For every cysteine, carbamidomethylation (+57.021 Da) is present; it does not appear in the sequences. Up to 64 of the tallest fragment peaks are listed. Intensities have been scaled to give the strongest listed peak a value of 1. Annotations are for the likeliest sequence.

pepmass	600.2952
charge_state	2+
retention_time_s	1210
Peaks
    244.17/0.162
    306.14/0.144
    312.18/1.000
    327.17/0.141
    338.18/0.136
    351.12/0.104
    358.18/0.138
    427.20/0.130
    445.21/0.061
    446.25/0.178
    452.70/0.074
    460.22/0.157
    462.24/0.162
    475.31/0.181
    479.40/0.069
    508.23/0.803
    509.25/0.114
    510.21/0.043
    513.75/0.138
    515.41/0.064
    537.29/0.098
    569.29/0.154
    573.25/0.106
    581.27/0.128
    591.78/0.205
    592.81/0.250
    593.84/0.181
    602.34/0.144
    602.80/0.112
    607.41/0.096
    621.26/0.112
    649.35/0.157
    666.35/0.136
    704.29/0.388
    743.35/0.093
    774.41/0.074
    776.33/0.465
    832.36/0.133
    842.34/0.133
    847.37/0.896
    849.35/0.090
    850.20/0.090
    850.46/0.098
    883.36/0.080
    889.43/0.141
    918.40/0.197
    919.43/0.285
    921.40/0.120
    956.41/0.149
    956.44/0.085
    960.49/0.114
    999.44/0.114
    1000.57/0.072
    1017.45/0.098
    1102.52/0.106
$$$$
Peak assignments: 312.18 is y2, 776.33 is y6, 847.37 is y7, 918.40 is y8, 508.23 is y9(2+), 591.78 is parent-NH3(2+), 306.14 is int(ASF), 327.17 is int(PAAS)
Assignment: AIPAASFDDHR
Estimated probability: 99%
Calculated mass: 1198.5731 Da; Precursor error: +2.3 ppm; Matched intensity: 39%; Organism: Brucella abortus

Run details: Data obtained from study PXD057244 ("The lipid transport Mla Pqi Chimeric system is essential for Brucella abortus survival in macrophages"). Species: Brucella abortus. Conditions of this sample: material: cell lysate; extract: Strep-tag affinity pull-down of MpcA (MagStrep XT beads). Protein digestion was performed with trypsin. MS/MS acquired on timsTOF Pro.